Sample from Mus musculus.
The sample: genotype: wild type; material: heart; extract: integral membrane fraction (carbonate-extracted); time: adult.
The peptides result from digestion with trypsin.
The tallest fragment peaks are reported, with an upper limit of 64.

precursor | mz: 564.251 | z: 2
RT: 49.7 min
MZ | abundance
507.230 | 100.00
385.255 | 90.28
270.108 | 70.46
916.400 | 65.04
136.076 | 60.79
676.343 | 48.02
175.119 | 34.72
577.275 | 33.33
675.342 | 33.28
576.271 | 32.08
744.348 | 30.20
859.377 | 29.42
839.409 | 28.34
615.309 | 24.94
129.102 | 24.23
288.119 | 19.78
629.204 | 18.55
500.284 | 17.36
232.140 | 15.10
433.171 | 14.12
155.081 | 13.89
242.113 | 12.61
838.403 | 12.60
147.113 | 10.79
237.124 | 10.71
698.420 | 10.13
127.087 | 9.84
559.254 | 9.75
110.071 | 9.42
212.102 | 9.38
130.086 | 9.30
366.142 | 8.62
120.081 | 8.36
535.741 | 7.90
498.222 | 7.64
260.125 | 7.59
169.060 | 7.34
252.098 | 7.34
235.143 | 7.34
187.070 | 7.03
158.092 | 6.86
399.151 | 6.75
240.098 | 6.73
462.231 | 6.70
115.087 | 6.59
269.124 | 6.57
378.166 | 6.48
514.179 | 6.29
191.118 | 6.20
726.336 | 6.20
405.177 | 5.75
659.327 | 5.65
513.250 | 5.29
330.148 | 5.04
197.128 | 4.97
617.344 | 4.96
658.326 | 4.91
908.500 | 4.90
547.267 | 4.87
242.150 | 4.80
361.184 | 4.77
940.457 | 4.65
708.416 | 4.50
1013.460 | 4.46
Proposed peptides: {"GGPGDEDDPLR": "99%"}
Elemental formula: C45H70N14O20
Matched intensity: 52%
Cleavages seen: 9 of 10
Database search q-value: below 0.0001
From protein: Band 3 anion transport protein (Slc4a1, P04919)
Residues: 382-392
Organism: Mus musculus
Measured neutral mass: 1126.487 Da
Annotated peaks: 127.09 (internal-GP-CO), 155.08 (internal-GP), 158.09 (y1-NH3), 175.12 (y1), 212.10 (b3), 269.12 (b4), 270.11 (internal-PGD), 366.14 (b5-H2O), 385.26 (y3), 399.15 (internal-PGDE), 498.22 (y9-H2O 2+), 500.28 (y4), 507.23 (y9 2+), 514.18 (internal-PGDED), 535.74 (y10 2+), 615.31 (y5), 629.20 (internal-PGDEDD), 726.34 (y6-H2O), 744.35 (y6), 859.38 (y7), 916.40 (y8), 1013.46 (y9)